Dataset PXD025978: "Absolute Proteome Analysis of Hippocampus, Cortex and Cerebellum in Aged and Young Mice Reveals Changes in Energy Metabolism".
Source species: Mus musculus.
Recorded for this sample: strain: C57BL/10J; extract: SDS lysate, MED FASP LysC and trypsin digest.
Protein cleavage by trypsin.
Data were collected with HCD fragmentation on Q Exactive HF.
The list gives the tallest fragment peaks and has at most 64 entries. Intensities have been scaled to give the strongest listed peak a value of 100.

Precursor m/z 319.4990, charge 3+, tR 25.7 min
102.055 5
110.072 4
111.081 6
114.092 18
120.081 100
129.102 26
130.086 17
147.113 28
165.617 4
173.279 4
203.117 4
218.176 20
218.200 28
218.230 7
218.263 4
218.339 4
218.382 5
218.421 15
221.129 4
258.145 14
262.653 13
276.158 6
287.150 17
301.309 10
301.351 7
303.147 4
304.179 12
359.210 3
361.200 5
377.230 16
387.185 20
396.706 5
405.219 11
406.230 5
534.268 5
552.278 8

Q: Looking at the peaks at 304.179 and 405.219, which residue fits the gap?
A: The separation is 101.040, consistent with threonine (T) at residue mass 101.048.

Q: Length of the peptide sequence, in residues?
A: The peptide has 7 residues.

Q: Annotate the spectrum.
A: 147.113: y1 +K, 276.158: y2 +E, 552.278: y4 +FE, 304.179: b2 +FR, 405.219: b3 +T, 203.117: b3^2, 129.102: y1-H2O, 130.086: y1-NH3, 258.145: y2-H2O, 387.185: y3-H2O, 534.268: y4-H2O, 396.706: y6-NH3^2, 287.150: b2-NH3, 377.230: a3, 102.055: immonium E, 120.081: immonium F

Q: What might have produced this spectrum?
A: FRTFEEK
Certainty: 0.85
Other contenders: n/a

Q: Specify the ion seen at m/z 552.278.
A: You are looking at y4 at m/z 552.278, which corresponds to the last 4 residues (FEEK), charge 1+.

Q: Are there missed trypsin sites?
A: The enzyme failed to cut after R2, giving a count of 1.